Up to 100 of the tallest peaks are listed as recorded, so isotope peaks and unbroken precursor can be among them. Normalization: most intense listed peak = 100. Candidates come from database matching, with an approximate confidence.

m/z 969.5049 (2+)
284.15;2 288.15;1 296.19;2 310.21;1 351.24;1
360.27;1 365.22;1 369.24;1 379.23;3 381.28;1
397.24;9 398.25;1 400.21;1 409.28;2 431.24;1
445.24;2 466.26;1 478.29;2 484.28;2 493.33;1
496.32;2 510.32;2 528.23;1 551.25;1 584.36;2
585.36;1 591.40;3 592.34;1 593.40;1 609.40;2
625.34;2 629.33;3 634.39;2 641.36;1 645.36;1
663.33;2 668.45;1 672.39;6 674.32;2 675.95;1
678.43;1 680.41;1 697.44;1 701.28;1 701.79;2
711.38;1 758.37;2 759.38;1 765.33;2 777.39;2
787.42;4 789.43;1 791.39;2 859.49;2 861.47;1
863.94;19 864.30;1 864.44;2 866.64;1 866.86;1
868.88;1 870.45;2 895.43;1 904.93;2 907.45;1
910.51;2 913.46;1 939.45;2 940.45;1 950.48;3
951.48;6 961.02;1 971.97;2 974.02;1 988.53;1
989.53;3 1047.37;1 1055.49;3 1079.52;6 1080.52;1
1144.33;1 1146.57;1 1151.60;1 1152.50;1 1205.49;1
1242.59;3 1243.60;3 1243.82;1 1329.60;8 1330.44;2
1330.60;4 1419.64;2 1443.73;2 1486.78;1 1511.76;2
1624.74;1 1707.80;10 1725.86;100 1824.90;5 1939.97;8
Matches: {"IVPVSISYEYDPTDVLK": 0.99}
Formula: C90H140N18O29 | Error: -4.2 ppm | Intensity explained: 56% | Bonds covered: 11 of 16 | Residues the ladder does not order: P12-K17
Assignments: 310.21 [b(3)], 381.28 [a(4)], 397.24 [int(PVSI)], 398.25 [int(PVSI) isotope], 409.28 [b(4)], 478.29 [b(5)-H2O], 484.28 [int(PVSIS)], 496.32 [b(5)], 591.40 [b(6)-H2O], 609.40 [b(6)], 672.39 [y(6)], 678.43 [b(7)-H2O], 787.42 [y(7)], 859.49 [b(8)], 950.48 [y(8)], 988.53 [b(9)], 1079.52 [y(9)], 1080.52 [y(9) isotope], 1151.60 [b(10)], 1242.59 [y(10)], 1243.60 [y(10) isotope], 1329.60 [y(11)], 1330.60 [y(11) isotope], 1725.86 [y(15)], 1824.90 [y(16)]

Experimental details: In terms of species, the sample is from Flavobacterium johnsoniae. Proteins were cut into peptides with trypsin. Instrument: timsTOF Pro.